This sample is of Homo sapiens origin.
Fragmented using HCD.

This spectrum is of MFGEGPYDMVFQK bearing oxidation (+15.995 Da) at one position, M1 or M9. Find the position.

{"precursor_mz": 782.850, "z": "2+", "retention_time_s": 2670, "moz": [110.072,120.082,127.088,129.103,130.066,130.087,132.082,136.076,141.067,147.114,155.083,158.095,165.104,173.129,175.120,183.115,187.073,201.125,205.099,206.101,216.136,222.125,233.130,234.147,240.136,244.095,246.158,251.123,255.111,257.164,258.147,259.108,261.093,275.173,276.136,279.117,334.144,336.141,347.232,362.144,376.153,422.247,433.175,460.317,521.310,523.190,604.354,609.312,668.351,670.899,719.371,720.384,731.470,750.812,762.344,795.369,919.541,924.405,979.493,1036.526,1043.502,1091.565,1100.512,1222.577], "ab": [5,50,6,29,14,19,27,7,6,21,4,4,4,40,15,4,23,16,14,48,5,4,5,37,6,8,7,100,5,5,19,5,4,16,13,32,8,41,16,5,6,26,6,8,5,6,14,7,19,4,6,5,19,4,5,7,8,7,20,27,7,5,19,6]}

The site is M9, that is, MFGEGPYDM(ox)VFQK. It is M9, and not M1, that fits b(2) at 279.117, b(3) at 336.141 and y(9) at 1100.512.

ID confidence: 0.99
Annotated peaks:
a(2)	251.123
Imm-F	120.082
b(3)	336.141
b(2)	279.117
y(1)-H2O	129.103
y(3)	422.247
int(GE)	187.073
y(1)	147.114
y(8)-CH4SO	979.493
y(9)	1100.512
y(5)	668.351
y(2)-NH3	258.147
y(1)-NH3	130.087
y(2)	275.173
y(5)-CH4SO	604.354
int(FG)	205.099
int(FQ)	276.136
int(FGE)	334.144
int(GEG)	244.095
y(8)	1043.502
Imm-Y	136.076
int(PYDM(ox))	523.190
int(GPYD)	433.175
int(GP-CO)	127.088
int(PYD)	376.153
y(11)-CH4SO	1222.577
y(4)	521.310
y(2)-H2O	257.164
int(DM(ox)V)	362.144
int(GP)	155.083